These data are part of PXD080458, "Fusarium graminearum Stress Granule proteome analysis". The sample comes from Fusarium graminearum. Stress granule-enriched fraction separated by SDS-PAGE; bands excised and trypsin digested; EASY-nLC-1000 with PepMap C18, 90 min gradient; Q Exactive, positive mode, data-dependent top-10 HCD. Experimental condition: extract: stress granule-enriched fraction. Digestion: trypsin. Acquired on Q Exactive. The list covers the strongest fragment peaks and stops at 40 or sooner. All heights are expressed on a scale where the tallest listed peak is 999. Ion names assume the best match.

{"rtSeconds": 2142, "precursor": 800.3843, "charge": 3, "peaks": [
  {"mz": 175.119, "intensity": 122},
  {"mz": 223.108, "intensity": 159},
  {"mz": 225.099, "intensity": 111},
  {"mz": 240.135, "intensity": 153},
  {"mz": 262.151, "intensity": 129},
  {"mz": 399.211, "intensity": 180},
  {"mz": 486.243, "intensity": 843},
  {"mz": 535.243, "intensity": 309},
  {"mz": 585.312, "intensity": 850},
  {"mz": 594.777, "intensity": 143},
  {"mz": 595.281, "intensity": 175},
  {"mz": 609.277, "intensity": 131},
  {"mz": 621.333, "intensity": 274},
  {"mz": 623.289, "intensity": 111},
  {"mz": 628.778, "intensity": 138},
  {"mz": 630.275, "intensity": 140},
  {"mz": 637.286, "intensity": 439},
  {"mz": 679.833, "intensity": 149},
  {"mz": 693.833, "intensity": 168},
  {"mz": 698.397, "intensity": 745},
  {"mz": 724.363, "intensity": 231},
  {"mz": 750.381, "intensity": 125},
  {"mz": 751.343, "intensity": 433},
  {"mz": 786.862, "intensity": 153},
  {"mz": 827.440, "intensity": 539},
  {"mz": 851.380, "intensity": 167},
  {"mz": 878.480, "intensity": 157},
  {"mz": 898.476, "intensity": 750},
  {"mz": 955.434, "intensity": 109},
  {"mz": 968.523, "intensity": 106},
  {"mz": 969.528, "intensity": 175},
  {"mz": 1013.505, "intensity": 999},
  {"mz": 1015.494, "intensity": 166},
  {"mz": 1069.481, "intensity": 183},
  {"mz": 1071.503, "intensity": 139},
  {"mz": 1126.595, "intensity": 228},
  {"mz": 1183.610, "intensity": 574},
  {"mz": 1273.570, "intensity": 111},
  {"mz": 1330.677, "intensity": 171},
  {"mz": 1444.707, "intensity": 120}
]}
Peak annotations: 175.119 y1, 225.099 int. SH, 240.135 b2-18, 262.151 y2, 399.211 y3, 486.243 y4, 535.243 b9^2, 585.312 y5, 628.778 b11-17^2, 637.286 b11^2, 693.833 b12^2, 698.397 y6, 724.363 b6, 751.343 b13^2, 786.862 b14^2, 827.440 y7, 851.380 b15^2, 898.476 y8, 955.434 b8, 1013.505 y9, 1069.481 b9, 1071.503 y19^2, 1126.595 y10, 1183.610 y11, 1273.570 b11, 1330.677 y12
Putative peptide: KEIESHC(+57.02)ANFGLDAELVSHSR
Certainty: very strong
Elemental formula: C101H159N31O35S
Monoisotopic mass: 2398.1336 Da
Precursor mass error: -1.0 ppm
Share of listed intensity explained: 81%
Backbone bonds with an ion: 15 of 20
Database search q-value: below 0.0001
Protein: Elongation factor 3 (FUG_LOCUS416569, A0A2H3GMK4)
Residues: 884-904
Observed mass: 2398.131 Da